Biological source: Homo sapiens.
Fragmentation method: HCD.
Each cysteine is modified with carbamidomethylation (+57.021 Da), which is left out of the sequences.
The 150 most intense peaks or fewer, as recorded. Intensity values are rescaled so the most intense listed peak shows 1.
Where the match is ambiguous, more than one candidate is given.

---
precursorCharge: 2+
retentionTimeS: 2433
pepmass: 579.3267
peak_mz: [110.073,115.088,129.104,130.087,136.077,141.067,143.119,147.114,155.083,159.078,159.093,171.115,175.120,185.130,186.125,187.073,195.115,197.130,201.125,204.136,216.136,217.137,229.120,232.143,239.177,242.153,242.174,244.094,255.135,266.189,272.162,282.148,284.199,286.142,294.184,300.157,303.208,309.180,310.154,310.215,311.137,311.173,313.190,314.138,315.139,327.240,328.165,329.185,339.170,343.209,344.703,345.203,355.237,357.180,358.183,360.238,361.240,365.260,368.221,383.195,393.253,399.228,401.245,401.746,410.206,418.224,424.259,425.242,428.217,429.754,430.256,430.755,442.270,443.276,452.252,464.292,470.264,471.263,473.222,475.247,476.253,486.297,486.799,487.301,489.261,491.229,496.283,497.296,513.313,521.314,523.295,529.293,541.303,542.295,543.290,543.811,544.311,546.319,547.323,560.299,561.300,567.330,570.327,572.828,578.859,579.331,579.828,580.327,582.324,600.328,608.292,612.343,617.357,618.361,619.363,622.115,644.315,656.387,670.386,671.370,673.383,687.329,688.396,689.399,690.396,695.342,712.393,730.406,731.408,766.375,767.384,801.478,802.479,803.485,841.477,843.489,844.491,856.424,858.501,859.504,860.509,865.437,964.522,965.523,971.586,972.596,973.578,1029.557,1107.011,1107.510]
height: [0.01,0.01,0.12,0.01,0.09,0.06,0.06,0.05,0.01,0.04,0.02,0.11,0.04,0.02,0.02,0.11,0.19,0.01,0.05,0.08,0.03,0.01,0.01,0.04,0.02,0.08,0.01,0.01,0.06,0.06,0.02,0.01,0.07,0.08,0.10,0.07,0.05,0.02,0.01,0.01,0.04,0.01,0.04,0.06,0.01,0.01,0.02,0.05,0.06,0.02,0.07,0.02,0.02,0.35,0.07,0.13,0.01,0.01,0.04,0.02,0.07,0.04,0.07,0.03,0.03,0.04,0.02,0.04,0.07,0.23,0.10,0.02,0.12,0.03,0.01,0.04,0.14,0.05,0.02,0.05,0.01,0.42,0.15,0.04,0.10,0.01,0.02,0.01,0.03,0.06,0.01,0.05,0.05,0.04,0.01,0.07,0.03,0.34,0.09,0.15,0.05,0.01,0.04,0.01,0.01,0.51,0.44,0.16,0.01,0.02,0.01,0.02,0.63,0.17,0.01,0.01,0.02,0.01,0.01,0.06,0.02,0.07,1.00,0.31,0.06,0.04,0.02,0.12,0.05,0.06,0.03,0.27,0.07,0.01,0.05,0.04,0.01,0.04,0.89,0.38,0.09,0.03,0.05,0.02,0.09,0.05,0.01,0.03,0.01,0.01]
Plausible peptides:
* ADIGLAAWGRK (very strong, 98%)
Modified residues: none
Calculated monoisotopic mass: 1156.6353 Da
Mass error: +3.1 ppm
Explained intensity: 77%
Bond coverage: 9 of 10
Organism: Homo sapiens
Observed mass: 1156.639 Da
Order taken from the database: G9-R10
Peaks accounted for: 129.104 = y1-H2O, 130.087 = y1-NH3, 143.119 = internal-IG-CO, 147.114 = y1, 159.078 = a2, 159.093 = W immonium, 171.115 = internal-IG, 185.130 = internal-LA, 187.073 = b2, 201.125 = internal-DI-CO, 229.120 = internal-DI, 242.153 = internal-GLA, 272.162 = a3, 282.148 = b3-H2O, 284.199 = internal-IGL, 286.142 = internal-DIG, 300.157 = b3, 309.180 = y5²⁺, 313.190 = internal-GLAA, 329.185 = a4, 339.170 = b4-H2O, 343.209 = y3-NH3, 344.703 = y6²⁺, 345.203 = y6²⁺ isotope, 355.237 = internal-IGLA, 357.180 = b4, 358.183 = b4 isotope, 360.238 = y3, 361.240 = y3 isotope, 399.228 = internal-DIGL, 401.245 = y7²⁺, 401.746 = y7²⁺ isotope, 429.754 = y8²⁺, 430.256 = y8²⁺ isotope, 430.755 = y8²⁺ 2nd isotope, 442.270 = a5, 443.276 = a5 isotope, 452.252 = b5-H2O, 470.264 = b5, 471.263 = b5 isotope, 486.297 = y9²⁺, 486.799 = y9²⁺ isotope, 487.301 = y9²⁺ 2nd isotope, 523.295 = b6-H2O, 529.293 = y4-NH3, 541.303 = b6, 543.811 = y10²⁺, 544.311 = y10²⁺ isotope, 546.319 = y4, 547.323 = y4 isotope, 570.327 = parent-H2O²⁺, 579.331 = parent²⁺, 579.828 = parent²⁺ isotope, 580.327 = parent²⁺ 2nd isotope, 600.328 = y5-NH3, 612.343 = b7, 617.357 = y5, 618.361 = y5 isotope, 619.363 = y5 2nd isotope, 671.370 = y6-NH3, 688.396 = y6, 689.399 = y6 isotope, 690.396 = y6 2nd isotope, 801.478 = y7, 802.479 = y7 isotope, 803.485 = y7 2nd isotope, 841.477 = y8-NH3, 858.501 = y8, 859.504 = y8 isotope, 860.509 = y8 2nd isotope, 971.586 = y9, 972.596 = y9 isotope